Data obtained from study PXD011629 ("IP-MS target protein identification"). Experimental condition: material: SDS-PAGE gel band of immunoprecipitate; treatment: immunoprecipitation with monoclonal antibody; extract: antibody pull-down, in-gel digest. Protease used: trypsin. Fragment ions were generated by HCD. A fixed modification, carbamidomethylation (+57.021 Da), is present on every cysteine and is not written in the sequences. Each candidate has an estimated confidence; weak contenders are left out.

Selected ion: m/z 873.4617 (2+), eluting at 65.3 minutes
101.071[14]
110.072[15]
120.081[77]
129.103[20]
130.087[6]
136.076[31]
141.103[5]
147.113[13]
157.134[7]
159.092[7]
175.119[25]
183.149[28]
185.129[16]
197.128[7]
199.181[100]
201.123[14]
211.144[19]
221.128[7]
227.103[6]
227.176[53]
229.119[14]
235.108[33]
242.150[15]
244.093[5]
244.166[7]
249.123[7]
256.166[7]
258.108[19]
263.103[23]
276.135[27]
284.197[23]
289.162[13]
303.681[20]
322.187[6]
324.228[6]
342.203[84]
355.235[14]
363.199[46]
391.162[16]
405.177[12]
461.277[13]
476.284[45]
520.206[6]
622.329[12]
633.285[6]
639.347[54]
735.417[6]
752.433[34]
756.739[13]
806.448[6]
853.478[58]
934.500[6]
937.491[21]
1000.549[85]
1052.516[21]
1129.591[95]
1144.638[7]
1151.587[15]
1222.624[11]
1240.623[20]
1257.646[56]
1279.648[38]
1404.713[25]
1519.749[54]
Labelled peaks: 175.119 y1 +R; 363.199 y3 +ST; 476.284 y4 +L; 639.347 y5 +Y; 752.433 y6 +L; 853.478 y7 +T; 1000.549 y8 +F; 1129.591 y9 +E; 1257.646 y10 +Q; 1404.713 y11 +F; 1519.749 y12 +D; 227.176 b2 +LL; 342.203 b3 +D; 1240.623 y10-NH3; 199.181 a2; 201.123 int(LS); 221.128 int(FT-CO); 229.119 int(LD); 235.108 int(DF-CO); 249.123 int(FT); 258.108 int(QE); 263.103 int(DF); 276.135 int(FQ); 391.162 int(DFQ); 405.177 int(FQE); 520.206 int(DFQE); 101.071 Imm-Q; 120.081 Imm-F; 136.076 Imm-Y
ID: LLDFQEFTLYLSTR
Est. probability: 99%
Chemical formula: C82H124N18O24
Cleavages seen: 11 of 13
Protein match: Nuclease EXOG, mitochondrial (EXOG, Q9Y2C4)
Residues: 301-314
Protein's organism: Homo sapiens
Precursor neutral mass: 1744.909 Da
Residues whose order the peaks leave open: S12-T13